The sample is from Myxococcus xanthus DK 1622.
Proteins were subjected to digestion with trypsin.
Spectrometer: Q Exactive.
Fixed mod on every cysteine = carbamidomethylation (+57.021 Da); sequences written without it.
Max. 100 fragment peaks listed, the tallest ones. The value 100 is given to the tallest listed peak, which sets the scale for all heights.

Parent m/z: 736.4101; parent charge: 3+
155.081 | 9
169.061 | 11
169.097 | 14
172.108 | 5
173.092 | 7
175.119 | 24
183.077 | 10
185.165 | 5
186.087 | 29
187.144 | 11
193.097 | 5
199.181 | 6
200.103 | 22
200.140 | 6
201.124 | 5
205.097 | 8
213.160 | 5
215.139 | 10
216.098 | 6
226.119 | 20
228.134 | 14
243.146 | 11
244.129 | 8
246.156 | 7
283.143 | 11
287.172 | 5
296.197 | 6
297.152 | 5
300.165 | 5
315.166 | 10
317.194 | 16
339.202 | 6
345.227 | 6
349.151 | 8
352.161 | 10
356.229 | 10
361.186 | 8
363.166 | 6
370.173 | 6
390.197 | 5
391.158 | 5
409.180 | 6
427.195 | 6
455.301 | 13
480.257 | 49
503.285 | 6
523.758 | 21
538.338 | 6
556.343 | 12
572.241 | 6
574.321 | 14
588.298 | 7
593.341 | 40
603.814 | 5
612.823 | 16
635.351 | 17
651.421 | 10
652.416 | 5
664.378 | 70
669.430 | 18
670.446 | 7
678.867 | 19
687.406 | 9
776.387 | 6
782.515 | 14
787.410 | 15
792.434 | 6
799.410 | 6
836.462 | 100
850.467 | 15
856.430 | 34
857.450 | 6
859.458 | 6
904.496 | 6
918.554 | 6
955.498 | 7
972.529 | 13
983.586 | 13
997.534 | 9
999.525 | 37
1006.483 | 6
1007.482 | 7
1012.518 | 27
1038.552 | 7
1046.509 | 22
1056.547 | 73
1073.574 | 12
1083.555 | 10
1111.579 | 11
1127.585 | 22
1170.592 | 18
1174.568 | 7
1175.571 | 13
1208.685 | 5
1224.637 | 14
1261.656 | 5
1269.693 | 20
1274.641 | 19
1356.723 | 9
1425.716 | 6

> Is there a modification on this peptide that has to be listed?
Negative.

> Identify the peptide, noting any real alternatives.
INKVTIIGSGPAGYTAAIYAAR
Certainty: almost certain

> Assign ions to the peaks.
ion	m/z
int. GP	155.081
int. PA	169.097
int. TA	173.092
y1	175.119
int. TI-CO	187.144
a2	200.140
int. VT	201.124
int. TI	215.139
int. GPA	226.119
b2	228.134
int. NK	243.146
int. TAA	244.129
y2	246.156
y3-NH3	300.165
int. IGSG	315.166
y3	317.194
b3-NH3	339.202
b3	356.229
b4	455.301
y4	480.257
b5-H2O	538.338
b5	556.343
y5	593.341
y12-H2O²⁺	603.814
y12²⁺	612.823
b6-H2O	651.421
y6	664.378
b6	669.430
b7	782.515
y8	836.462
b20-H2O²⁺	972.529
b10	983.586
y9	999.525
y10	1056.547
y11	1127.585
y12	1224.637
y15	1425.716

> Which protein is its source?
Thioredoxin reductase (trxB, Q1DAY1), residues 6 to 27.